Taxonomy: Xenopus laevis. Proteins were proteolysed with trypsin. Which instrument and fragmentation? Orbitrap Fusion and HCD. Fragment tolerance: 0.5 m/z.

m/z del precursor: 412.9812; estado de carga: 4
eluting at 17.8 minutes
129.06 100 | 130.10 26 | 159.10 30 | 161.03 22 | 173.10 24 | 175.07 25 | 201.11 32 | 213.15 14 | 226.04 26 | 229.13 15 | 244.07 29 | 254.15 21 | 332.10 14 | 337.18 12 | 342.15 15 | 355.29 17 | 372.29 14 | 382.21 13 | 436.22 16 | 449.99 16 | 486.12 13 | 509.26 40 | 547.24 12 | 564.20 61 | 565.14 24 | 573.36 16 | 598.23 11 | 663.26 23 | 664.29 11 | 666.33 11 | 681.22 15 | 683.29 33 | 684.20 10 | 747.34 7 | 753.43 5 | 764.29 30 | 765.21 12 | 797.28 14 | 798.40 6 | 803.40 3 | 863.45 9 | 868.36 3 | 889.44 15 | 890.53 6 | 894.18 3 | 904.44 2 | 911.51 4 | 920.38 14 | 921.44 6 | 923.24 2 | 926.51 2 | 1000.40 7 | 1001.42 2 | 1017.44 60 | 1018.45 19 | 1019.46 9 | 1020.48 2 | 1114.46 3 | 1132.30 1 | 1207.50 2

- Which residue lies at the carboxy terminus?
  K (lysine).

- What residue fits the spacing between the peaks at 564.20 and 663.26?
  A residue mass of 99.07, that of valine (V), matches the observed gap of 99.06.

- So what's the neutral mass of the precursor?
  The calculation (m/z − 1.00728) × 4 returns 1647.896 Da.

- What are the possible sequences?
  1. VSTTDKPGVTVNFRK (firm)

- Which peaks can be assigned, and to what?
  129.06 y_1-H2O | 159.10 a_2 | 332.10 y_5²⁺ | 486.12 b_5-H2O | 509.26 y_9²⁺ | 547.24 y_4-NH3 | 564.20 y_4 | 565.14 y_4+i | 573.36 y_10²⁺ | 663.26 y_5 | 664.29 y_5+i | 681.22 y_12²⁺ | 747.34 y_6-NH3 | 764.29 y_6 | 765.21 y_6+i | 863.45 y_7 | 868.36 b_9-NH3 | 920.38 y_8 | 921.44 y_8+i | 1000.40 y_9-NH3 | 1001.42 y_9-NH3+i | 1017.44 y_9 | 1018.45 y_9+i

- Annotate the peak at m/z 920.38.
  You are looking at y_8 at m/z 920.38, which corresponds to the last 8 residues (GVTVNFRK), charge 1+.